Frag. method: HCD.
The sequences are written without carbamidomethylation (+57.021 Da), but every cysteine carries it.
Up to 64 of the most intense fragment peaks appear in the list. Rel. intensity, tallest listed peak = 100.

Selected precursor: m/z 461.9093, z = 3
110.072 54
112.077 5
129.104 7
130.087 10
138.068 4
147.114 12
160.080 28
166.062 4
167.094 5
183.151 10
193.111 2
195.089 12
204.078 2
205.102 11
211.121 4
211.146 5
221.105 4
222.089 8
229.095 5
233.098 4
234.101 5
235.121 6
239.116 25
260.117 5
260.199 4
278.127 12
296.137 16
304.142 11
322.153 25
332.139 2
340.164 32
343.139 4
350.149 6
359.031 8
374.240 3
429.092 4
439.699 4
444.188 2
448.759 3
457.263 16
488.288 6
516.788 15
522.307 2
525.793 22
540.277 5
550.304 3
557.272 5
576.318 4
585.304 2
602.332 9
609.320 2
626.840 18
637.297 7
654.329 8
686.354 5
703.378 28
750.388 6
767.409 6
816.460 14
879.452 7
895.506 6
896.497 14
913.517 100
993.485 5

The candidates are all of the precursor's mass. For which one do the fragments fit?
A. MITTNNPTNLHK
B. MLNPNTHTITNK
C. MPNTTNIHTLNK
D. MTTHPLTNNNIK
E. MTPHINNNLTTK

MTTHPLTNNNIK, option D. b and y ion matches: 2 for A, 2 for B, 5 for C, 13 for D and 4 for E.

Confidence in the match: 99%
What each peak is: 147.114 [y1+], 260.199 [y2+], 374.240 [y3+], 488.288 [y4+], 602.332 [y5+], 703.378 [y6+], 816.460 [y7+], 913.517 [y8+], 457.263 [y8++], 525.793 [y9++], 576.318 [y10++], 626.840 [y11++], 233.098 [b2+], 129.104 [y1-H2O+], 130.087 [y1-NH3+], 585.304 [y5-NH3+], 686.354 [y6-NH3+], 895.506 [y8-H2O+], 896.497 [y8-NH3+], 516.788 [y9-H2O++], 205.102 [a2+], 183.151 [internal PL-CO], 211.121 [internal TH-CO], 211.146 [internal PL], 221.105 [internal TH-H2O], 229.095 [internal NN], 235.121 [internal HP], 239.116 [internal TH], 322.153 [internal TTH-H2O], 340.164 [internal TTH], 343.139 [internal NNN], 444.188 [internal TNNN], 654.329 [internal PLTNNN], 110.072 [imm. H]